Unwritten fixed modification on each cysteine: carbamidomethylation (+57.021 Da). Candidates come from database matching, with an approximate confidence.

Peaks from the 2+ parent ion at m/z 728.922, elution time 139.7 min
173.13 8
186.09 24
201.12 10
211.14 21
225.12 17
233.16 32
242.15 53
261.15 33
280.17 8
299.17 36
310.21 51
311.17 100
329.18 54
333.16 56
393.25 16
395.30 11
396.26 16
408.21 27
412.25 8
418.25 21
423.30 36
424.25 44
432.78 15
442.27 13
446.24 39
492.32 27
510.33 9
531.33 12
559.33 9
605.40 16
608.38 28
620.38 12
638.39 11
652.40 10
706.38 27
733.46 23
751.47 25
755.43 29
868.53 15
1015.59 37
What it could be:
  IQSIPLVIGQFLE (99%)
Modifications: none; Formula: C69H113N15O19; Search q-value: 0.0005; Precursor neutral mass: 1455.829 Da; Specificity: one end was not made by the enzyme; Residues the ladder does not order: I1-Q2, P5-L6, I8-Q10, L12-E13
Fragment matches: b3-H2O 311.17 | int. GQF 333.16 | b3 329.18 | b2 242.15 | int. PLV 310.21 | b4-H2O 424.25 | int. IGQF 446.24 | y9 1015.59 | int. IPLV 423.30 | int. IGQ 299.17 | y2 261.15 | int. PLVIGQ 608.38 | y6 706.38 | y3 408.21 | b7 751.47 | int. GQ 186.09 | b7-H2O 733.46 | int. IP 211.14 | b2-NH3 225.12 | b4 442.27 | int. SI 201.12 | b6 652.40 | int. SI-CO 173.13

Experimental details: Source organism: Cricetulus griseus. Recorded for this sample: strain: CHO-K1 (monoclonal antibody producing); material: cells; medium: SFM-II; treatment: temperature shift to 31 °C. The digest was prepared with trypsin. MS/MS on Orbitrap Eclipse, fragmentation by HCD.